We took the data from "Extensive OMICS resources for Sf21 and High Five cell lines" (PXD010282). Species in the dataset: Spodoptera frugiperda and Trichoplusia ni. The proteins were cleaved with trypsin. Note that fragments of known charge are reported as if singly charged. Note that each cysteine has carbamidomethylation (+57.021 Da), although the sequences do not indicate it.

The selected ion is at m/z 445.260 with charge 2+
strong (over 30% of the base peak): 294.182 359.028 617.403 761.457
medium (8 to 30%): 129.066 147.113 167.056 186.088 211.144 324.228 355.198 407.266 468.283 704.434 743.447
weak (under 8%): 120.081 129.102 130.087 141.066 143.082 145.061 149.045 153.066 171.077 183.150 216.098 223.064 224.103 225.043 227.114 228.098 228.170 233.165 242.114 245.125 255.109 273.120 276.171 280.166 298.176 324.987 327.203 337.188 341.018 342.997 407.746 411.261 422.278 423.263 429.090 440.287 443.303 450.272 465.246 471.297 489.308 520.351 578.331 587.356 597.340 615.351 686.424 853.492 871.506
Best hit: GAGSPLIFK
ID confidence: 0.99
PTMs: none; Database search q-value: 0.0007; Species: Trichoplusia ni; Observed mass: 888.505 Da
Peak assignments: 617.403 y5+ | 761.457 y7+ | 294.182 y2+ | 129.066 b2+ | 355.198 internal GSPL | 211.144 internal PL | 407.266 y3+ | 743.447 y7-H2O+ | 324.228 internal PLI | 704.434 y6+ | 147.113 y1+ | 186.088 b3+ | 686.424 y6-H2O+ | 520.351 y4+ | 183.150 internal PL-CO | 145.061 internal GS | 273.120 b4+ | 129.102 y1-H2O+ | 471.297 internal PLIF | 465.246 b6-H2O+ | 298.176 internal SPL | 224.103 internal GSP-H2O | 242.114 internal GSP | 245.125 a4+ | 130.087 y1-NH3+ | 255.109 b4-H2O+ | 578.331 b7-H2O+ | 276.171 y2-H2O+ | 120.081 immonium F | 280.166 internal SPL-H2O | 411.261 internal SPLI | 216.098 internal AGS | 407.746 y8-H2O++